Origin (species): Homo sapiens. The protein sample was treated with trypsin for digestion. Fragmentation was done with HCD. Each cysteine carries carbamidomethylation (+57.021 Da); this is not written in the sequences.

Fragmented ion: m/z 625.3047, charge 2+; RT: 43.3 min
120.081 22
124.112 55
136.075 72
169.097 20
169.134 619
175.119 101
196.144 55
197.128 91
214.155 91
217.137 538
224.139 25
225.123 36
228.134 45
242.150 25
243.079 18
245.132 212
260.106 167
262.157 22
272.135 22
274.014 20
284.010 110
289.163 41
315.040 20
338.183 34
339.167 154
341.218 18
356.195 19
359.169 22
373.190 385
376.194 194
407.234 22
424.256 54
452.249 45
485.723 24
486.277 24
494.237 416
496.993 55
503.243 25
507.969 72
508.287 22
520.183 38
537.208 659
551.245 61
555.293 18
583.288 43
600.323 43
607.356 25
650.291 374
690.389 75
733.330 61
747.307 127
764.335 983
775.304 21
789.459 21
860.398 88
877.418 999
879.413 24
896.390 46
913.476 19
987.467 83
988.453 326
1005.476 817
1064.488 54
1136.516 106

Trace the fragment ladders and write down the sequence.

With m/z 625.3047 and charge 2+, the precursor has a neutral mass of 1248.595 Da.

y ions read from the C-terminal end; the starting point is water plus a proton (19.018):
y1 175.119: +156.101 = R
y(n) 537.208: +362.089 = residues not identified by this step
y(n) 650.291: +113.083 = L/I
y(n) 764.335: +114.044 = N
y(n) 877.418: +113.083 = L/I
y(n) 1005.476: +128.058 = Q
y(n) 1136.516: +131.040 = M
Taking the last y ion from MH+ leaves 113.09 = L/I

b ions read from the N-terminal end; the starting point is a proton (1.007):
b2 245.132: +244.125 = a gap consistent with F + P, or L/I + M
b3 373.190: +128.058 = Q
b4 486.277: +113.087 = L/I
b5 600.323: +114.046 = N

These singly charged ions give only part of the sequence: LMQLNL{362.089}R. Read L as L or I.

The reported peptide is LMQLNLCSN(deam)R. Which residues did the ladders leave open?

362.089 Da is C(cam)SN(deam), whose residues add up to 362.090.
Calculated mass 1248.595 Da; observed 1248.595 Da.

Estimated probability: 99%
Matched peaks: 175.119 is y1 | 537.208 is y4 | 650.291 is y5 | 764.335 is y6 | 877.418 is y7 | 1005.476 is y8 | 503.243 is y8++ | 1136.516 is y9 | 245.132 is b2 | 373.190 is b3 | 486.277 is b4 | 600.323 is b5 | 272.135 is y2-H2O | 359.169 is y3-H2O | 520.183 is y4-NH3 | 747.307 is y6-NH3 | 860.398 is y7-NH3 | 987.467 is y8-H2O | 988.453 is y8-NH3 | 494.237 is y8-H2O++ | 583.288 is b5-NH3 | 217.137 is a2 | 214.155 is int. QL-CO | 228.134 is int. LN | 242.150 is int. QL | 260.106 is int. MQ | 341.218 is int. LNL | 356.195 is int. QLN